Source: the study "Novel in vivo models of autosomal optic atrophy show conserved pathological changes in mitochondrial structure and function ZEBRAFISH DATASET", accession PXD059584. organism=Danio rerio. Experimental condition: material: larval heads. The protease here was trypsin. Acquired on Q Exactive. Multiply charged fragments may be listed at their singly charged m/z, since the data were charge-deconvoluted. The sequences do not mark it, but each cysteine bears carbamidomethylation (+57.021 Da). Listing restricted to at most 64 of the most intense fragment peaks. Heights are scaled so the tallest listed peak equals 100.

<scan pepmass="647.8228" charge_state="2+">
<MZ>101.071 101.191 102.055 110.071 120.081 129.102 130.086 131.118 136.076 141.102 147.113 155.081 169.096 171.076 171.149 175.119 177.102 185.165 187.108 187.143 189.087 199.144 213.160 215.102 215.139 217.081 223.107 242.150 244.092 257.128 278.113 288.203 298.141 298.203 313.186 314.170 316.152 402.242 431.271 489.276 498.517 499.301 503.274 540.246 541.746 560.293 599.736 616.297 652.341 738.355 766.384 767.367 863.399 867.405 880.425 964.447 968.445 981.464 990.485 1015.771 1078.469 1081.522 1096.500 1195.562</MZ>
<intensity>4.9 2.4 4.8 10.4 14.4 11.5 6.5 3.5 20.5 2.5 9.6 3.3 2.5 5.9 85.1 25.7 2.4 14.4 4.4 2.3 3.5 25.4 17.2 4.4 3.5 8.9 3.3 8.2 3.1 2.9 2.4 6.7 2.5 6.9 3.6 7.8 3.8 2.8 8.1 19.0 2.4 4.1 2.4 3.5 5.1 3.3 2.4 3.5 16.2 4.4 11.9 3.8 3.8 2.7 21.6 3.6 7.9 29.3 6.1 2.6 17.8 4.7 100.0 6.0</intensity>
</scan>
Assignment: VVDTNNYSNLR, 99%
Modified residues: none
Molecular formula: C54H87N17O20
Theoretical neutral mass: 1293.6313 Da
Explained intensity: 64%
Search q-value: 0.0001
Organism: Danio rerio
Observed mass: 1293.631 Da
Residues whose order the peaks leave open: none
Annotated peaks: y1 (175.119), y2 (288.203), y3 (402.242), y4 (489.276), y5 (652.341), y6 (766.384), y7 (880.425), y8 (981.464), y9 (1096.500), y10 (1195.562), b2 (199.144), b3 (314.170), y7-NH3 (863.399), y8-NH3 (964.447), y9-NH3^2+ (540.246), a2 (171.149), internal VD-CO (187.108), internal DT-CO (189.087), internal VD (215.102), internal DT (217.081), internal NY (278.113), internal VDT-H2O (298.141), internal VDT (316.152), imm. Y (136.076)